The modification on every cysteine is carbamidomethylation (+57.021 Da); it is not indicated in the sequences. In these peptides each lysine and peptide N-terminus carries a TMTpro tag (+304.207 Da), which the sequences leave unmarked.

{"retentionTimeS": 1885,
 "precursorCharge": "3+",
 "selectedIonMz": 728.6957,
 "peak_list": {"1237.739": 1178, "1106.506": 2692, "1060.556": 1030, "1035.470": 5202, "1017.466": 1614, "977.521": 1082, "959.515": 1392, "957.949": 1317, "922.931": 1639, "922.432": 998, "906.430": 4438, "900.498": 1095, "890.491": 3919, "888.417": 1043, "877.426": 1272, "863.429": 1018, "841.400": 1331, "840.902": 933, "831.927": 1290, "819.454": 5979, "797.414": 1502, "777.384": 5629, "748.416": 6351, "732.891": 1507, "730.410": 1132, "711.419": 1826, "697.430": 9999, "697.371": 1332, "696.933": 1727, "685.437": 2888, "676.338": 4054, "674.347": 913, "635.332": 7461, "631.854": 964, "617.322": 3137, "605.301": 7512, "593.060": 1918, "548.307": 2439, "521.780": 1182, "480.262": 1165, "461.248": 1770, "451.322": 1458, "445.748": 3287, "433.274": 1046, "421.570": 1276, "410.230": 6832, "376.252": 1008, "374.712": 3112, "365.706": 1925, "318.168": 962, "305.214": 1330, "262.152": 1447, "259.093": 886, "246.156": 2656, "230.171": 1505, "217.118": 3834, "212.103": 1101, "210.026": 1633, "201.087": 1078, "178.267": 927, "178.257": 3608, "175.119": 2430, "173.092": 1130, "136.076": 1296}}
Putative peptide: AGN(deam)SLAASTAEETAGSAQSR
Certainty: 99%
Formula: C81[13C]7H147N25[15N]2O37 | Calculated mass: 2183.0627 Da | Cleavages seen: 16 of 19 | From protein: Laminin subunit beta-2 (Lamb2, Q61292) | Measured neutral mass: 2183.065 Da
Marked peaks:
173.092,internal TA
175.119,y1
201.087,internal AE
259.093,internal EE
262.152,y2
305.214,intact tag
376.252,b1
433.274,b2
461.248,y4
605.301,y6
617.322,b4-18
635.332,b4
676.338,y7
730.410,b5-18
748.416,b5
777.384,y8
819.454,b6
888.417,y9-18
890.491,b7
906.430,y9
959.515,b8-18
977.521,b8
1017.466,y10-18
1035.470,y10
1060.556,b9-18
1106.506,y11

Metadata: Organism(s): Mus musculus. Sample conditions: material: heart. Peptides were produced with trypsin as the protease. Instrument: Orbitrap Fusion Lumos (fragmentation by HCD).